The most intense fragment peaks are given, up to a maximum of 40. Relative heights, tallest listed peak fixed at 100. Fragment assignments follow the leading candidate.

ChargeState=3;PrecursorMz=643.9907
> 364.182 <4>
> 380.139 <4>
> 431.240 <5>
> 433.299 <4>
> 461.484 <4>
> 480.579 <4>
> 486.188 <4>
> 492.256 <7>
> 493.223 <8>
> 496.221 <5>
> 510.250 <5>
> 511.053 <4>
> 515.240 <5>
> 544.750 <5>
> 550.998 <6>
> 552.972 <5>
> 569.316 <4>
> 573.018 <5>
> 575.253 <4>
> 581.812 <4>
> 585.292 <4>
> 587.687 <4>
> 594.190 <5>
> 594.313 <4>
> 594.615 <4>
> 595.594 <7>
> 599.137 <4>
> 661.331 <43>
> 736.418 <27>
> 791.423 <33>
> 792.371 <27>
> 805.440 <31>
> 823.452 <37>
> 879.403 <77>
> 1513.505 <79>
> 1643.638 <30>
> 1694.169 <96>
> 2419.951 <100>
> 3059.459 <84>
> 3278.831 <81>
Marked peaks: 431.240 y3+ | 661.331 y5+ | 792.371 y6+ | 879.403 y7+ | 736.418 b6+ | 823.452 b7+ | 805.440 b7-H2O+ | 510.250 int. IQHM
Sequence: LIQHMLSVESMTEFHK
ID confidence: very likely
Elemental formula: C85H136N22O25S2 | Theoretical neutral mass: 1928.9488 Da | Bonds covered: 6 of 15 | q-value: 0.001

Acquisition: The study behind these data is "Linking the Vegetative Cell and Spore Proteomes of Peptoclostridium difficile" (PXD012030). organism=Clostridioides difficile 630. Sample details: strain: 630; method: 15N metabolic labelling; ZIC-HILIC fractionation; nanoLC FT-ICR MS/MS. The protease used was trypsin.